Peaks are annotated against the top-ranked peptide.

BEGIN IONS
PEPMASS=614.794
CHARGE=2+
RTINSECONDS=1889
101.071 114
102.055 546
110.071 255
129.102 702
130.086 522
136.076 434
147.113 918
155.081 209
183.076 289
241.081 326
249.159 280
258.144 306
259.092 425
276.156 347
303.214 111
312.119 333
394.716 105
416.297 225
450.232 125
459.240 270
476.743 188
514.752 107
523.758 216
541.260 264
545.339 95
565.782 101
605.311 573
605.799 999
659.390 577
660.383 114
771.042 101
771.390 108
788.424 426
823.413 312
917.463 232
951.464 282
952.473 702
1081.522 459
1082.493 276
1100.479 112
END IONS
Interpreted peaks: 101.07 (imm Q) | 102.06 (imm E) | 129.10 (y1-H2O) | 130.09 (y1-NH3) | 147.11 (y1) | 155.08 (a2) | 183.08 (b2) | 241.08 (int. EE-H2O) | 259.09 (int. EE) | 303.21 (y2) | 312.12 (b3) | 394.72 (y6++) | 416.30 (y3) | 450.23 (y7-H2O++) | 459.24 (y7++) | 514.75 (y8-H2O++) | 523.76 (y8++) | 545.34 (y4) | 659.39 (y5) | 771.39 (y6-NH3) | 788.42 (y6) | 917.46 (y7)
Proposed sequence: [Gln->pyro-Glu]-QAEEENELRK
Confidence: secure, 99%
Modifications: cyclisation to pyroglutamate on the N-terminus; Elemental formula: C50H81N15O21; Intensity explained: 53%; Bond coverage: 8 of 9; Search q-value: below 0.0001; Protein: Formin-like protein 2 (Fmnl2, A2APV2); Precursor neutral mass: 1227.573 Da; Order not fixed by the main ion series: Q1-A2

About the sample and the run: Sample species: Mus musculus. The proteins underwent trypsin digestion. Mass spectrometer: Q Exactive HF. Fragmentation method: HCD.